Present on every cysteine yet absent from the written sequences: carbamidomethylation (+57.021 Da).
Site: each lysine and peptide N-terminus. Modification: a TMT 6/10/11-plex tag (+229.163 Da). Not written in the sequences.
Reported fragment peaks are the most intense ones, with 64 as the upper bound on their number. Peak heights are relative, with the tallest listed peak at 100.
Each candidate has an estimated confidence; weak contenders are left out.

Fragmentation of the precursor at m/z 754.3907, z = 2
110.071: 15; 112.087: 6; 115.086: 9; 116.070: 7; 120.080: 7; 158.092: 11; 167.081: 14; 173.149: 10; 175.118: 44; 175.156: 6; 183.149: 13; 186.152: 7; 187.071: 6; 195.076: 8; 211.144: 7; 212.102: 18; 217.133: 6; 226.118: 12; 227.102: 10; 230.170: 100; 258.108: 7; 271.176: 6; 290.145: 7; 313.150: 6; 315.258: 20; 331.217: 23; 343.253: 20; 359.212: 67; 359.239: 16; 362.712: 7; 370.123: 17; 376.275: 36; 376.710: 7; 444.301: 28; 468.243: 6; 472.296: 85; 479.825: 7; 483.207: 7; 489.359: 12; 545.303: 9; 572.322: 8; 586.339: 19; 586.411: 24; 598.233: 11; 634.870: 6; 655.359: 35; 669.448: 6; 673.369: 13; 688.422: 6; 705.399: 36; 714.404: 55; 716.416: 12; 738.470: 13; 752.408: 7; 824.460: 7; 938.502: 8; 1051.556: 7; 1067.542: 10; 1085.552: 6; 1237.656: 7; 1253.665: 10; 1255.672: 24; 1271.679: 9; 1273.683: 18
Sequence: LENS[+79.9663]PLGEALR (near certain, 99%)
Theoretical neutral mass: 1506.7646 Da
Backbone bonds with an ion: 6 of 10
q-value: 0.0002
Protein match: OCIA domain-containing protein 1 (OCIAD1, Q9NX40)
Location: 105-115
Organism: Homo sapiens
Measured neutral mass: 1506.767 Da
Order taken from the database: S4-L6, G7-E8, A9-L10
Annotated peaks:
175.118: y1+
359.239: y3+
545.303: y5+
343.253: b1+
472.296: b2+
586.339: b3+
158.092: y1-NH3+
271.176: y2-NH3+
824.460: y8-H3PO4+
938.502: y9-H3PO4+
1067.542: y10-H3PO4+
655.359: b4-H3PO4+
752.408: b5-H3PO4+
1051.556: b8-H3PO4+
315.258: a1+
444.301: a2+
705.399: p-H3PO4++
258.108: internal GEA
468.243: internal PLGEA
112.087: R-NH3 immonium
230.170: cleaved tag

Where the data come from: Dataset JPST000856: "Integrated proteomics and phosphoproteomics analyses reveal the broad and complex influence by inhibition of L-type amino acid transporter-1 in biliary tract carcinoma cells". The sample derives from Homo sapiens. Conditions of this sample: strain: HuCCT1; material: biliary tract cancer cells; extract: IMAC phosphopeptide enrichment. The protein sample was treated with trypsin for digestion. Tandem mass spectra were obtained on Q Exactive.